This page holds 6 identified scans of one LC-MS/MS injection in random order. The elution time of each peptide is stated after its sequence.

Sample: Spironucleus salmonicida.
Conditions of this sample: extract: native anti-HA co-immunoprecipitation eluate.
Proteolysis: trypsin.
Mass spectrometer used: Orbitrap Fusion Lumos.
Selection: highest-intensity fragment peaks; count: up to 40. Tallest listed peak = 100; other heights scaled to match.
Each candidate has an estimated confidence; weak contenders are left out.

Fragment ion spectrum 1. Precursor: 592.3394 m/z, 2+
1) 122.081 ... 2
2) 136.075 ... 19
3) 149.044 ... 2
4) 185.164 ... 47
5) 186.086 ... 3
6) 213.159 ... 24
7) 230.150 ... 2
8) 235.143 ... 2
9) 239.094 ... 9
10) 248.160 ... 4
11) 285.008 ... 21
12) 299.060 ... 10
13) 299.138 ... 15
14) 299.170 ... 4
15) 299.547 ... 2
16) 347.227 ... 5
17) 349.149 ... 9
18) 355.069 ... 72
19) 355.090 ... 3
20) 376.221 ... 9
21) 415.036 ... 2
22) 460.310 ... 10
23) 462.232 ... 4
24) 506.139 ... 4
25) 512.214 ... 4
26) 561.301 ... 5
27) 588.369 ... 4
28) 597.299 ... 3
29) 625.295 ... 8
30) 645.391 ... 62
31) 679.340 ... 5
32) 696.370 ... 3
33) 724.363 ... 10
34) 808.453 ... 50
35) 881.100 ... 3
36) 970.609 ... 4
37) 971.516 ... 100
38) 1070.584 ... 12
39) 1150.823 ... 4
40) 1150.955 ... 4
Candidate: LVYYGQLVTK, very high
Peak identities:
248.160 → y2
347.227 → y3
460.310 → y4
588.369 → y5
645.391 → y6
808.453 → y7
971.516 → y8
1070.584 → y9
213.159 → b2
376.221 → b3
724.363 → b6
230.150 → y2-18
185.164 → a2
696.370 → a6
186.086 → GQ internal
299.170 → GQL internal
349.149 → YGQ internal
462.232 → YGQL internal
512.214 → YYGQ internal
136.075 → immonium Y
tR = 25.4 min

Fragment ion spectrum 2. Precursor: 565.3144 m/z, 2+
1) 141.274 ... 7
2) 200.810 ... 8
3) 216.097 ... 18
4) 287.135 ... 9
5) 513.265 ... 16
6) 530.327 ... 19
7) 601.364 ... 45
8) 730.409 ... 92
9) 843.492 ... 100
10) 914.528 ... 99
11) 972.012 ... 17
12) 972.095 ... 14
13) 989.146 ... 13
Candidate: NTALEAAQIAK, very high
Peak identities:
530.327 → y5
601.364 → y6
730.409 → y7
843.492 → y8
914.528 → y9
216.097 → b2
287.135 → b3
tR = 20.8 min

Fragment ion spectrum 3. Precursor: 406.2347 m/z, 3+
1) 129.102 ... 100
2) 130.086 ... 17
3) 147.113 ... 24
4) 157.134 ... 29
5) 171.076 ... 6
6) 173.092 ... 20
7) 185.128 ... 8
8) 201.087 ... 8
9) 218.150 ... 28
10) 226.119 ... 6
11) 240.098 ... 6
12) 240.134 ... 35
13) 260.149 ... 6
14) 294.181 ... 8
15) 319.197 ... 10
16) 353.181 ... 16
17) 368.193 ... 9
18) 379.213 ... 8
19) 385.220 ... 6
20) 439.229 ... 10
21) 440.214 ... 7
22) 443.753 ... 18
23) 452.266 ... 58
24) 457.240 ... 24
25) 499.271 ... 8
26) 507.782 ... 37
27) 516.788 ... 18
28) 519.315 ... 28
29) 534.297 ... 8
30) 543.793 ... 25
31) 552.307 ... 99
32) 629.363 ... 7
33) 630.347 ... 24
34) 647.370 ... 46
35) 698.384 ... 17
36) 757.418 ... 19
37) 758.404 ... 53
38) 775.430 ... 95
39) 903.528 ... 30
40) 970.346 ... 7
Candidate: IAEKQQISTAK, very high
Peak identities:
147.113 → y1
218.150 → y2
319.197 → y3
519.315 → y5
647.370 → y6
775.430 → y7
903.528 → y8
452.266 → y8^2
516.788 → y9^2
552.307 → y10^2
185.128 → b2
698.384 → b6
129.102 → y1-18
130.086 → y1-17
629.363 → y6-18
630.347 → y6-17
757.418 → y7-18
758.404 → y7-17
379.213 → y7-18^2
443.753 → y8-17^2
507.782 → y9-18^2
543.793 → y10-17^2
157.134 → a2
173.092 → TA internal
201.087 → AE internal
385.220 → KQQ internal
457.240 → AEKQ internal
tR = 13.7 min

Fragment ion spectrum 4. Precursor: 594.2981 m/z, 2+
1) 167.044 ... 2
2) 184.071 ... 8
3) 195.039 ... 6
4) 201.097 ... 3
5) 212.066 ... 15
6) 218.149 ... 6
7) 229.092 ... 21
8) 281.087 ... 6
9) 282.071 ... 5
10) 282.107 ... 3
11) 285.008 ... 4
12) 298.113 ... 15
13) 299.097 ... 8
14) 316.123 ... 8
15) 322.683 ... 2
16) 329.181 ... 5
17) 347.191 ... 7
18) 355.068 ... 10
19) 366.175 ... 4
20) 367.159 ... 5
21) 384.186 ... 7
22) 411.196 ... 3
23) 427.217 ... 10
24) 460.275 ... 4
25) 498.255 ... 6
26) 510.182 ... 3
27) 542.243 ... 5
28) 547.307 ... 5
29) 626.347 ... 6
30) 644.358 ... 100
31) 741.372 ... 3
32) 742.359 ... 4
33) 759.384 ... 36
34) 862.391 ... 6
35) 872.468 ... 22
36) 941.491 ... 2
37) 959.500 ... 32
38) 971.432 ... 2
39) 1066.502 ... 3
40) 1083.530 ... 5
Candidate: NNSLDPSLEAK, very high
Peak identities:
218.149 → y2
347.191 → y3
460.275 → y4
547.307 → y5
644.358 → y6
322.683 → y6^2
759.384 → y7
872.468 → y8
959.500 → y9
229.092 → b2
316.123 → b3
329.181 → y3-18
626.347 → y6-18
741.372 → y7-18
742.359 → y7-17
941.491 → y9-18
212.066 → b2-17
298.113 → b3-18
299.097 → b3-17
411.196 → b4-18
201.097 → a2
427.217 → PSLE internal
498.255 → PSLEA internal
tR = 19.8 min

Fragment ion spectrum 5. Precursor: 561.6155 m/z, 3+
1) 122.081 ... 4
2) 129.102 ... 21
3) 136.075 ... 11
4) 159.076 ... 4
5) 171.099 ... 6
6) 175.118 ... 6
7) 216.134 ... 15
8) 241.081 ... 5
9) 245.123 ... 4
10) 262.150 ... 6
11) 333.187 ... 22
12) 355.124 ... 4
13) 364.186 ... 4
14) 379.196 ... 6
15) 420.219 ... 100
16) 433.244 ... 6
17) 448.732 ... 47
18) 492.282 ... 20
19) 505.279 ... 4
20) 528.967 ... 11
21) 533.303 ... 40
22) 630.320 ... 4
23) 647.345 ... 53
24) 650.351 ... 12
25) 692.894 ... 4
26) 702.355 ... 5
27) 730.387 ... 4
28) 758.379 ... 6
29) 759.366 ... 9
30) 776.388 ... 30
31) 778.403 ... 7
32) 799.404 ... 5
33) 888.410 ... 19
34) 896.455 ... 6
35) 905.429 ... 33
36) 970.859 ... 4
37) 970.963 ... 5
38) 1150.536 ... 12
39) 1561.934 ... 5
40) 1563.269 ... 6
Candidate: SKYLSAQEENLSASR, very high
Peak identities:
175.118 → y1
262.150 → y2
333.187 → y3
420.219 → y4
533.303 → y5
647.345 → y6
776.388 → y7
905.429 → y8
216.134 → b2
379.196 → b3
492.282 → b4
650.351 → b6
778.403 → b7
1150.536 → b10
245.123 → y2-17
630.320 → y6-17
758.379 → y7-18
759.366 → y7-17
888.410 → y8-17
159.076 → SA internal
364.186 → YLS internal
136.075 → immonium Y
tR = 18.5 min

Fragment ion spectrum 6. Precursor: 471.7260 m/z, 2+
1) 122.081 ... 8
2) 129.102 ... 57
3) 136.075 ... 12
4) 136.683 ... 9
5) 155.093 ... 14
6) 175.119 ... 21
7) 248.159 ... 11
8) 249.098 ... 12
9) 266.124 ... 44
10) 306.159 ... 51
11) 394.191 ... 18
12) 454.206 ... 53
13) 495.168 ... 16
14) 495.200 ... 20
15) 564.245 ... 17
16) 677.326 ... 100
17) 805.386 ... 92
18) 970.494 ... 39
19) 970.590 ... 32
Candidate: HQLEEMR, very high
Peak identities:
175.119 → y1
306.159 → y2
564.245 → y4
677.326 → y5
805.386 → y6
266.124 → b2
394.191 → y6-18^2
249.098 → b2-17
tR = 14.8 min